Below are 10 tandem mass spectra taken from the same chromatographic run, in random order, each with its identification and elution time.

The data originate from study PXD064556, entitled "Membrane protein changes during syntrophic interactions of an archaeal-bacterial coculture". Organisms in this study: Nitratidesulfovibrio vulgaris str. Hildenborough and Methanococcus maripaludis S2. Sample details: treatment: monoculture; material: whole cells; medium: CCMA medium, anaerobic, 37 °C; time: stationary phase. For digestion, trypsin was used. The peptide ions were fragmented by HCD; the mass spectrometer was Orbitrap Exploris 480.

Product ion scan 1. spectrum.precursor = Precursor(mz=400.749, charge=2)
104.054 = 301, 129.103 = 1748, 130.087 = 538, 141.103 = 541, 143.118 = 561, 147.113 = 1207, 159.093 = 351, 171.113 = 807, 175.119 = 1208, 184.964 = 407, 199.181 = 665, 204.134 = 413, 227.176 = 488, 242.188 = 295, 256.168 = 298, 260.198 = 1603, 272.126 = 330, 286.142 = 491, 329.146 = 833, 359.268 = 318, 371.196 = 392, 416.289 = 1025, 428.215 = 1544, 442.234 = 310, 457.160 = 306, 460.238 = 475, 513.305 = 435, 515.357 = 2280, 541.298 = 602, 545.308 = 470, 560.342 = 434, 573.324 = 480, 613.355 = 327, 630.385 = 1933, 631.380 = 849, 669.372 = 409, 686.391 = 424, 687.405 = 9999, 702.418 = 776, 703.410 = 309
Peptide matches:
- IGDVGVIK	0.99
Ions assigned:
  687.405 y(7)
  515.357 y(5)
  630.385 y(6)
  129.103 y(1)-H2O
  260.198 y(2)
  147.113 y(1)
  416.289 y(4)
  329.146 int(GDVG)
  171.113 b(2)
  541.298 b(6)
  143.118 a(2)
  130.087 y(1)-NH3
  286.142 b(3)
  513.305 a(6)
  371.196 int(DVGV)
  272.126 int(GDV)
  613.355 y(6)-NH3
  359.268 y(3)
  442.234 b(5)
  256.168 int(VGV)
  242.188 y(2)-H2O
Recorded at 17.6 min

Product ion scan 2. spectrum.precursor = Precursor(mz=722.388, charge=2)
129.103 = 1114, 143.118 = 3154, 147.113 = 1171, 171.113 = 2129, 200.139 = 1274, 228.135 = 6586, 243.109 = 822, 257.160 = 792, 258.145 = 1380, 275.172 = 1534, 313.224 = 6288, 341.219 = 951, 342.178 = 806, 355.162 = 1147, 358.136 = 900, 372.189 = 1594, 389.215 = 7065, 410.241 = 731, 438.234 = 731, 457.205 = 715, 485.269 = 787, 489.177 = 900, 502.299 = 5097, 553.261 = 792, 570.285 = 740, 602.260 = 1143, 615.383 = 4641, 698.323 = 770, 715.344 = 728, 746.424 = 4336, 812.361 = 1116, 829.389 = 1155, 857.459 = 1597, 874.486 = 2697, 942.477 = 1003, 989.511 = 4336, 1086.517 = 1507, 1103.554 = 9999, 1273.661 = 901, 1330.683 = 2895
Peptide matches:
- IGGINDQMLLNQK	0.99
Ions assigned:
  1103.554 y(9)
  389.215 y(3)
  228.135 b(3)
  313.224 a(4)
  502.299 y(4)
  615.383 y(5)
  746.424 y(6)
  989.511 y(8)
  143.118 a(2)
  1330.683 y(12)
  874.486 y(7)
  171.113 b(2)
  857.459 y(7)-NH3
  372.189 y(3)-NH3
  275.172 y(2)
  1086.517 y(9)-NH3
  258.145 y(2)-NH3
  200.139 a(3)
  147.113 y(1)
  829.389 b(8)
  812.361 b(8)-NH3
  129.103 y(1)-H2O
  942.477 b(9)
  341.219 b(4)
  1273.661 y(11)
  358.136 int(NDQ)
  489.177 int(NDQM)
  243.109 int(NQ)
  342.178 int(GGIN)
  257.160 y(2)-H2O
  553.261 b(6)-NH3
  485.269 y(4)-NH3
  570.285 b(6)
  438.234 b(5)-NH3
Recorded at 27.6 min

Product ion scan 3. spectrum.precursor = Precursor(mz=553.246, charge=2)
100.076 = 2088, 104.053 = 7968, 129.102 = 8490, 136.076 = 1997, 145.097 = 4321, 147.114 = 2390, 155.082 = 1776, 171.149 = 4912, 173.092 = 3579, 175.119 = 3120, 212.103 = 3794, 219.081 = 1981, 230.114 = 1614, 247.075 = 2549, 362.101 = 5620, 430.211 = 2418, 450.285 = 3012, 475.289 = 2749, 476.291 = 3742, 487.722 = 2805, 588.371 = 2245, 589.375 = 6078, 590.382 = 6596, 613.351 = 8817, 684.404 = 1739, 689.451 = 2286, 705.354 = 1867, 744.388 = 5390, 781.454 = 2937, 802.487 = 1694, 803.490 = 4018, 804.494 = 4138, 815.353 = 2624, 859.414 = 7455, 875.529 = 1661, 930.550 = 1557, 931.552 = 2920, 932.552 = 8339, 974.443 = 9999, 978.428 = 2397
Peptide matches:
- MDDMYFKR	0.99
Ions assigned:
  974.443 y(7)
  613.351 y(4)
  104.053 immonium M
  859.414 y(6)
  362.101 b(3)
  744.388 y(5)
  175.119 y(1)
  450.285 y(3)
  487.722 y(7)++
  247.075 b(2)
  430.211 y(6)++
  136.076 immonium Y
  219.081 a(2)
Recorded at 18.6 min

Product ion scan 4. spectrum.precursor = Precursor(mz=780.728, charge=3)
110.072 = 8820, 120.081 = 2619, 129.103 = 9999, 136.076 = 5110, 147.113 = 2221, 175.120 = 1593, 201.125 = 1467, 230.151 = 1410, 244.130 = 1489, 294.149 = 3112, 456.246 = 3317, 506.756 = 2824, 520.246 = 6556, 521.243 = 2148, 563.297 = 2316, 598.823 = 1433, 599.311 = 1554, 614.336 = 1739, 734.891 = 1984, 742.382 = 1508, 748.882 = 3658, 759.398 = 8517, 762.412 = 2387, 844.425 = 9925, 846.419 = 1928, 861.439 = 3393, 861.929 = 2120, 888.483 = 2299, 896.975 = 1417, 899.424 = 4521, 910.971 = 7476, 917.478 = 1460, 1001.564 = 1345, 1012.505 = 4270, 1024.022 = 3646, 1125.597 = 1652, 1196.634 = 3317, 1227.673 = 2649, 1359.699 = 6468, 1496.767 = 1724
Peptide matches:
- DLGRDDLNIIAYHPGAVPEM[Oxidation]K	0.99
Ions assigned:
  129.103 y(1)-H2O
  844.425 y(8)
  110.072 immonium H
  759.398 prec-CH4SO+++
  910.971 b(17)++
  520.246 y(4)
  1359.699 b(12)
  136.076 immonium Y
  899.424 b(8)
  1012.505 b(9)
  748.882 b(13)++
  1024.022 b(19)++
  861.439 b(16)++
  456.246 y(4)-CH4SO
  1196.634 b(11)
  294.149 y(2)
  506.756 b(9)++
  563.297 b(10)++
  147.113 y(1)
  1496.767 b(13)
  1125.597 b(10)
  742.382 y(20)+++
  201.125 a(2)
  598.823 b(11)++
  230.151 y(2)-CH4SO
Recorded at 28.4 min

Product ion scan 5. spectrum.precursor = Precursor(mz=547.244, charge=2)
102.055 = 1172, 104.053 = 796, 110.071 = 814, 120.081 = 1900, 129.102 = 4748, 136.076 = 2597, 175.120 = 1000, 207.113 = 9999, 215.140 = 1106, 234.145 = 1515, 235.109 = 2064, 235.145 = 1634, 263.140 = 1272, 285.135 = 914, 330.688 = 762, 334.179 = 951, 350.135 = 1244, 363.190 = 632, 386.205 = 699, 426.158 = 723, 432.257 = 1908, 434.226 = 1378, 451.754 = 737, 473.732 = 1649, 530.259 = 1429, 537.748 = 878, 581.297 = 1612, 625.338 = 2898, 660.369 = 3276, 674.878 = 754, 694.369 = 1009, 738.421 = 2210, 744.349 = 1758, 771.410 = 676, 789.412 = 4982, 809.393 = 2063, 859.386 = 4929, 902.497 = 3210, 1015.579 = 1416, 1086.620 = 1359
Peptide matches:
- SFDYFAESK	0.90
Ions assigned:
  207.113 a(2)
  859.386 y(7)
  129.102 y(1)-H2O
  136.076 immonium Y
  235.109 b(2)
  120.081 immonium F
  744.349 y(6)
  581.297 y(5)
  234.145 y(2)
  434.226 y(4)
  350.135 b(3)
  102.055 immonium E
  363.190 y(3)
Likely co-fragmented peptide: KYVYALLEIDKER, charge 3, m/z 547.31; its peaks: y(1) 175.120, y(3) 432.257, b(5) 625.338, y(5) 660.369, b(6) 738.421, y(6) 789.412, y(7) 902.497, y(8) 1015.579, y(9) 1086.620
Recorded at 26.8 min

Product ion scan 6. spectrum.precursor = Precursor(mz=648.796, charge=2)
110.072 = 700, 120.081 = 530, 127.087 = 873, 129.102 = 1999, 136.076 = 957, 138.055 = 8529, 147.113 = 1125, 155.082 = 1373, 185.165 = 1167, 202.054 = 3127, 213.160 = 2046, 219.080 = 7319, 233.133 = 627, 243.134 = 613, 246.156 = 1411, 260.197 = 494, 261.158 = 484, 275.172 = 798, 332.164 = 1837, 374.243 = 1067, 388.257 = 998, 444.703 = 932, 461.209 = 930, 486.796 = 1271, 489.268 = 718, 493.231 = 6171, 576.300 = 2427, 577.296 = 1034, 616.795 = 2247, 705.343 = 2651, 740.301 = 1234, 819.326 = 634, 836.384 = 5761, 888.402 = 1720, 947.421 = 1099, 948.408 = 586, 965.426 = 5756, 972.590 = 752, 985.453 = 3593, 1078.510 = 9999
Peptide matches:
- AM[Oxidation]LEMESDNLK	0.99
Ions assigned:
  1078.510 y(9)
  219.080 b(2)
  836.384 y(7)
  965.426 y(8)
  705.343 y(6)
  576.300 y(5)
  616.795 prec-CH4SO++
  129.102 y(1)-H2O
  332.164 b(3)
  155.082 b(2)-CH4SO
  147.113 y(1)
  947.421 y(8)-H2O
  374.243 y(3)
  461.209 b(4)
  489.268 y(4)
  243.134 int(LE)
  948.408 y(8)-NH3
  260.197 y(2)
Recorded at 19.1 min

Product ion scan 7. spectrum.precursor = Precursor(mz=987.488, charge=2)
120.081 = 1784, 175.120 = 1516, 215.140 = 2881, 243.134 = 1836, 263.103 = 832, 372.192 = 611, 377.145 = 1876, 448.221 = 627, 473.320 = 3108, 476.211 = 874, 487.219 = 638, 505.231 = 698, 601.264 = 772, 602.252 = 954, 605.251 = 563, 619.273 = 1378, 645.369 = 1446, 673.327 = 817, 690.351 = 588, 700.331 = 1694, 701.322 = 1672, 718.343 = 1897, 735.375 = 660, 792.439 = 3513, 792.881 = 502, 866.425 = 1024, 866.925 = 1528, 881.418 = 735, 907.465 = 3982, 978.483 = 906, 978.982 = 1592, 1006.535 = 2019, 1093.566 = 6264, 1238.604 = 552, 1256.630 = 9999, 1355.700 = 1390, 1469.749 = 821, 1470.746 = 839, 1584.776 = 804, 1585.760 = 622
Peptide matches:
- EIFDNVYSVDFGDGLKR	0.99
Ions assigned:
  1256.630 y(11)
  1093.566 y(10)
  907.465 y(8)
  792.439 y(7)
  473.320 y(4)
  215.140 a(2)
  1006.535 y(9)
  718.343 b(6)
  377.145 int(FDN)
  243.134 b(2)
  120.081 immonium F
  700.331 b(6)-H2O
  701.322 b(6)-NH3
  978.982 prec-NH3++
  866.925 y(15)++ iso1
  175.120 y(1)
  645.369 y(6)
  1355.700 y(12)
  619.273 b(5)
  866.425 y(15)++
  602.252 b(5)-NH3
  978.483 prec-H2O++
  1470.746 y(13) iso1
  263.103 int(FD)
  1469.749 y(13)
  1584.776 y(14)
  601.264 b(5)-H2O
  505.231 b(4)
  735.375 y(13)++
  487.219 b(4)-H2O
  372.192 b(3)-H2O
  690.351 a(6)
  792.881 y(14)++
Recorded at 34.0 min

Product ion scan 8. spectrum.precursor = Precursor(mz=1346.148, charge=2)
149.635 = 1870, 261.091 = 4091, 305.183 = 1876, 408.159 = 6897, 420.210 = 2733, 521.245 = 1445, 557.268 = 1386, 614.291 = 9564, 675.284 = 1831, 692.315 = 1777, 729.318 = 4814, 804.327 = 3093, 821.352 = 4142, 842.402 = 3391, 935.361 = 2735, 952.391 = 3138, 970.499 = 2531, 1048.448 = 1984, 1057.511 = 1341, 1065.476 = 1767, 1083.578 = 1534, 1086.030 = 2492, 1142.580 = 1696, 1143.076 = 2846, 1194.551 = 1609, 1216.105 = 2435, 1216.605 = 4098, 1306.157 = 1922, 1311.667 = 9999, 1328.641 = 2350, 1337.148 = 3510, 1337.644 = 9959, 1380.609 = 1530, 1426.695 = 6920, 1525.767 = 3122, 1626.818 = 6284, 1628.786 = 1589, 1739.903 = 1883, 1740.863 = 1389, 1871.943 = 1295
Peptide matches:
- MEFLGNEMITVDGGNLKIDGHDASK	0.99
Ions assigned:
  1311.667 y(13)
  1337.644 prec-NH3++
  614.291 y(6)
  1426.695 y(14)
  408.159 b(3)
  1626.818 y(16)
  729.318 y(7)
  821.352 b(7)
  1216.605 y(23)++ iso1
  261.091 b(2)
  1337.148 prec-H2O++
  842.402 y(8)
  952.391 b(8)
  1525.767 y(15)
  804.327 b(7)-NH3
  1143.076 y(22)++ iso1
  935.361 b(8)-NH3
  420.210 y(4)
  970.499 y(9)
  1086.030 y(21)++
  1216.105 y(23)++
  1048.448 b(9)-NH3
  1739.903 y(17)
  305.183 y(3)
  675.284 b(6)-NH3
  692.315 b(6)
  1065.476 b(9)
  1142.580 y(22)++
  1083.578 y(10)
  1380.609 b(12)
  521.245 b(4)
  557.268 y(5)
  1057.511 y(20)++
Recorded at 32.9 min

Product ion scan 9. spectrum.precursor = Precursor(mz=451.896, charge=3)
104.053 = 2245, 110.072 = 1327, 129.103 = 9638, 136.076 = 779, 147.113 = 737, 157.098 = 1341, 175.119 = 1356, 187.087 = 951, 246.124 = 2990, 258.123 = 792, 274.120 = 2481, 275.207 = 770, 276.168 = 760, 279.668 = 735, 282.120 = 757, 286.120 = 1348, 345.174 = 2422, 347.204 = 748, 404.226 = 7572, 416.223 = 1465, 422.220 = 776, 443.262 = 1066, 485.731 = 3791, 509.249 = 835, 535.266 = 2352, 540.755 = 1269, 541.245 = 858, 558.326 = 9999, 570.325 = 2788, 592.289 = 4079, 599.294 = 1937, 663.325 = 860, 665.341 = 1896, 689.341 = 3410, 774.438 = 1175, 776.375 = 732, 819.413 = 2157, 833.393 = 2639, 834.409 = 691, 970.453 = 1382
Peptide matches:
- GVVQHGSPGMGATR	0.99
Ions assigned:
  129.103 a(2)
  404.226 y(4)
  592.289 y(6)
  485.731 y(10)++
  689.341 y(7)
  833.393 y(9)
  345.174 y(7)++
  535.266 y(5)
  104.053 immonium M
  819.413 b(9)
  599.294 y(12)++
  665.341 b(7)
  970.453 y(10)
  175.119 y(1)
  286.120 int(PGM)
  157.098 b(2)
  110.072 immonium H
  540.755 y(11)-H2O++
  541.245 y(11)-NH3++
  276.168 y(2)
  282.120 int(HGS)
  347.204 y(3)
  776.375 y(8)
Recorded at 9.1 min

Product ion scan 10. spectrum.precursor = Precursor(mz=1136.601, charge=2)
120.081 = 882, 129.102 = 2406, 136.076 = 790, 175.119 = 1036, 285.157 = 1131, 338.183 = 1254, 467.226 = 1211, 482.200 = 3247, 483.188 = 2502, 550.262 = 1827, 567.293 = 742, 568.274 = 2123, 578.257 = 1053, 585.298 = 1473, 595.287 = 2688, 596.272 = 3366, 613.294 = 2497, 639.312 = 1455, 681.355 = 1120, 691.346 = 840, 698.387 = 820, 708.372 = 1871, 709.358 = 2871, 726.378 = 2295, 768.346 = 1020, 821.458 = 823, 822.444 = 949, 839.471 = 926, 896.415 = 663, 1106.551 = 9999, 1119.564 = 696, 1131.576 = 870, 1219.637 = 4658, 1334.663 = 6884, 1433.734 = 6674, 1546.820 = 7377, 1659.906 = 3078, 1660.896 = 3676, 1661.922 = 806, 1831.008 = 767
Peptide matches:
- EAGANGLIIVDLPLQEATEYR	0.99
Ions assigned:
  1106.551 y(9)
  1546.820 y(13)
  1334.663 y(11)
  1433.734 y(12)
  1219.637 y(10)
  1660.896 y(14) iso1
  596.272 b(7)-NH3
  482.200 b(6)-H2O
  1659.906 y(14)
  709.358 b(8)-NH3
  595.287 b(7)-H2O
  483.188 b(6)-NH3
  613.294 b(7)
  726.378 b(8)
  568.274 y(4)
  708.372 b(8)-H2O
  550.262 y(4)-H2O
  585.298 a(7)
  639.312 y(5)
  338.183 y(2)
  467.226 y(3)
  285.157 int(NGL)
  175.119 y(1)
  768.346 y(6)
  822.444 b(9)-NH3
  839.471 b(9)
  821.458 b(9)-H2O
  698.387 a(8)
  136.076 immonium Y
  896.415 y(7)
Recorded at 43.6 min